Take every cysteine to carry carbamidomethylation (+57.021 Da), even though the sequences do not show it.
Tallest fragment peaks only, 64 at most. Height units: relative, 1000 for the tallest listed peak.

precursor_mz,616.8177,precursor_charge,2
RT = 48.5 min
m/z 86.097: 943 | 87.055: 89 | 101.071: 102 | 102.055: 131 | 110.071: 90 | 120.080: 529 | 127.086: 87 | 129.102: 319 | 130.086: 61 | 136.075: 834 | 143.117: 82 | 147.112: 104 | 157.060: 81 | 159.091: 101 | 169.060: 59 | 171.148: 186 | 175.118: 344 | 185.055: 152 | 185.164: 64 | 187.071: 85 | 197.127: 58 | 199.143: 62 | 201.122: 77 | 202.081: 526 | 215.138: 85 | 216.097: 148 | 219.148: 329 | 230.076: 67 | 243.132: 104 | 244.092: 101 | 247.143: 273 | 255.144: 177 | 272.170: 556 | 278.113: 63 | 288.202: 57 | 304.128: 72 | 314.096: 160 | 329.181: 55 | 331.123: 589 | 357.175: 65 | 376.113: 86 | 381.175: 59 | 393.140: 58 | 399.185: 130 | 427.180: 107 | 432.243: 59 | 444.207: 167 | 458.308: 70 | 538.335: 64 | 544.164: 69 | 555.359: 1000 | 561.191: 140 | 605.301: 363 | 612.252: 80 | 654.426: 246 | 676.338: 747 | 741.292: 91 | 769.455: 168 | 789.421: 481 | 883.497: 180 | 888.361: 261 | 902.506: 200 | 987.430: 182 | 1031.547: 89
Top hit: EGYNDVPGLLR
Probability correct: 0.99
Modified residues: none; Calculated mass: 1231.6197 Da; Precursor mass error: +0.9 ppm; Explained intensity: 34%; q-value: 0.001; From protein: Mitochondrial import inner membrane translocase subunit TIM50 (PTTT1_LOCUS1416, A0A8J9X0N9); Taxon: Phaeodactylum tricornutum
Peak assignments: 175.118 is y1+, 288.202 is y2+, 458.308 is y4+, 555.359 is y5+, 654.426 is y6+, 769.455 is y7+, 883.497 is y8+, 187.071 is b2+, 538.335 is y5-NH3+, 169.060 is b2-H2O+, 561.191 is b5-H2O+, 102.055 is a1+, 393.140 is internal YND, 86.097 is immonium L/I, 87.055 is immonium N, 136.075 is immonium Y
Apparently also in the isolation window: VFVFENYCR, 2+, precursor 617.29. Ions: 247.143 is b2+, 612.252 is y4+, 741.292 is y5+, 888.361 is y6+, 987.430 is y7+

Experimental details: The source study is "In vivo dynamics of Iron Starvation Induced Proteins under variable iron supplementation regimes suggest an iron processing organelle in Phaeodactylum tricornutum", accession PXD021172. Sampled organism(s): Phaeodactylum tricornutum. Sample conditions: material: cells. The protein sample was treated with trypsin for digestion. Instrument used: Q Exactive Plus.